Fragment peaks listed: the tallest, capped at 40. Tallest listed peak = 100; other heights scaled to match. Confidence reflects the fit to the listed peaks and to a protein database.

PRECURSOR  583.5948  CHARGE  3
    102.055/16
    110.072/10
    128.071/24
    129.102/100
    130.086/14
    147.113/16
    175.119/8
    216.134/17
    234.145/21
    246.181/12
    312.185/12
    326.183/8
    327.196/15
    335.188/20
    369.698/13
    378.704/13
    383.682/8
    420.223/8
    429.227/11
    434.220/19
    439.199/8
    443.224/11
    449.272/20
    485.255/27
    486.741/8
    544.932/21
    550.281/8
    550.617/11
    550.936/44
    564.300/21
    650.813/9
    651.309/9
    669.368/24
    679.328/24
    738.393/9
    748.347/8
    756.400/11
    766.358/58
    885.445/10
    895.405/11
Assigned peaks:
y1-H2O	129.102
y7	766.358
p-H3PO4³⁺	550.936
b6-H3PO4	669.368
y6	679.328
y2	234.145
y5	564.300
y4	449.272
b6-H3PO4²⁺	335.188
y2-H2O	216.134
immonium E	102.055
y1	147.113
y1-NH3	130.086
b7-H3PO4²⁺	378.704
b8-H3PO4²⁺	443.224
b7-H3PO4	756.400
y8	895.405
b8-H3PO4	885.445
b9-H3PO4²⁺	486.741
y7-H2O	748.347
y8-H2O²⁺	439.199
y7²⁺	383.682
Putative peptide: RKSLS[+79.9663]DSESDDSKSK, probability 50%; or RKS[+79.9663]LSDSESDDSKSK, probability 45%
Taxon: Homo sapiens

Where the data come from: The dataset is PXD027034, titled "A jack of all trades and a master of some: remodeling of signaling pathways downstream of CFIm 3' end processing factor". The origin of the sample is Homo sapiens. The sample: material: cultured cells (cell line). Tandem mass spectra were obtained on Q Exactive HF.